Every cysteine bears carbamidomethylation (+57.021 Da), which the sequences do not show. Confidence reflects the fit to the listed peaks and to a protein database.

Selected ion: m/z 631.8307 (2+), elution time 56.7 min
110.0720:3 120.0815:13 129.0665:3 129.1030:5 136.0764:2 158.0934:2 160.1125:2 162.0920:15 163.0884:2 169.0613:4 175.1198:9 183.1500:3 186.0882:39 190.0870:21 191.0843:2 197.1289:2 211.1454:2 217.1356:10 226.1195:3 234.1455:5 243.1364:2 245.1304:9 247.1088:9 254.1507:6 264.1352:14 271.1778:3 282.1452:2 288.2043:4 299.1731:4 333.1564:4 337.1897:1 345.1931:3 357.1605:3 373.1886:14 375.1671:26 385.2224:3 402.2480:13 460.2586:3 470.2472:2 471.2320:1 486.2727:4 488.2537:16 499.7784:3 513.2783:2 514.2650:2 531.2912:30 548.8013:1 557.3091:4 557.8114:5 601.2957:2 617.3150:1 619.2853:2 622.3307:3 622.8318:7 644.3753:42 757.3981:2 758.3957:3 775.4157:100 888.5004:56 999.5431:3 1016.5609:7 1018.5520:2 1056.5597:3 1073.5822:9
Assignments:
y1: 175.1198
y2: 288.2043
y3: 402.2480
y4: 531.2912
y5: 644.3753
y6: 775.4157
y7: 888.5004
y8: 1016.5609
y9: 1073.5822
b1: 190.0870
b2: 247.1088
b3: 375.1671
b4: 488.2537
y1-NH3: 158.0934
y2-NH3: 271.1778
y3-NH3: 385.2224
y4-H2O: 513.2783
y4-NH3: 514.2650
y6-NH3: 758.3957
y8-NH3: 999.5431
y8-H2O^2: 499.7784
y9-NH3: 1056.5597
b3-H2O: 357.1605
a1: 162.0920
a4: 460.2586
p-H2O^2: 622.8318
internal-GQ: 186.0882
internal-IM-CO: 217.1356
internal-IE: 243.1364
internal-IM: 245.1304
internal-GQI: 299.1731
internal-QIMI: 486.2727
imm(F): 120.0815
Putative peptide: [Acetyl]-FGQIMIENLR
Confidence: 99%
Modifications: acetylation on the N-terminus
Molecular formula: C56H91N15O16S
Calculated monoisotopic mass: 1261.6489 Da
Precursor error: -1.6 ppm
Share of listed intensity explained: 82%
Cleavages seen: 9 of 9
Precursor neutral mass: 1261.647 Da

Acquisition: Source organism: Homo sapiens. The proteins underwent trypsin digestion. The data were collected using HCD fragmentation.